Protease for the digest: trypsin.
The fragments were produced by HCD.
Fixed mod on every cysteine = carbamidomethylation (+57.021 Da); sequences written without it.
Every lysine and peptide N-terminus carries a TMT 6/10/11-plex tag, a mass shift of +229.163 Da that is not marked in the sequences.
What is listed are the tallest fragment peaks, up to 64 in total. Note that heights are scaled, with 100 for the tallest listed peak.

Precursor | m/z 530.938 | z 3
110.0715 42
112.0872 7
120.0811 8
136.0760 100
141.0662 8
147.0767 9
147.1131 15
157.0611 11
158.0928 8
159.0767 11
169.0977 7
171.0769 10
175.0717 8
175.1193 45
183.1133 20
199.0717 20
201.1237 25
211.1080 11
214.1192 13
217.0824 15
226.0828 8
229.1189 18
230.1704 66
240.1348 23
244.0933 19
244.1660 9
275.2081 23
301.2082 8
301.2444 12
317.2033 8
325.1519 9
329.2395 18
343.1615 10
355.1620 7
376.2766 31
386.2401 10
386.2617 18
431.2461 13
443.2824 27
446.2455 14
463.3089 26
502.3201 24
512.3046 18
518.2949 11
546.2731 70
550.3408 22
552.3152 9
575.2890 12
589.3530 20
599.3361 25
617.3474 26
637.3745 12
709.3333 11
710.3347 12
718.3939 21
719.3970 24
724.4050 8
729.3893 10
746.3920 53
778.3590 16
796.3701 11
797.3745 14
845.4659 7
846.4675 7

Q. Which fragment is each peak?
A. 376.2766 = y1 +K; 463.3089 = y2 +S; 550.3408 = y3 +S; 637.3745 = y4 +S; 724.4050 = y5 +S; 317.2033 = b1 +S; 431.2461 = b2 +N; 546.2731 = b3 +D; 709.3333 = b4 +Y; 796.3701 = b5 +S; 778.3590 = b5-18; 136.0760 = immonium Y; 230.1704 = whole tag

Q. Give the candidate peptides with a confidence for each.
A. SNDYSASSSSK
Probability correct: 0.99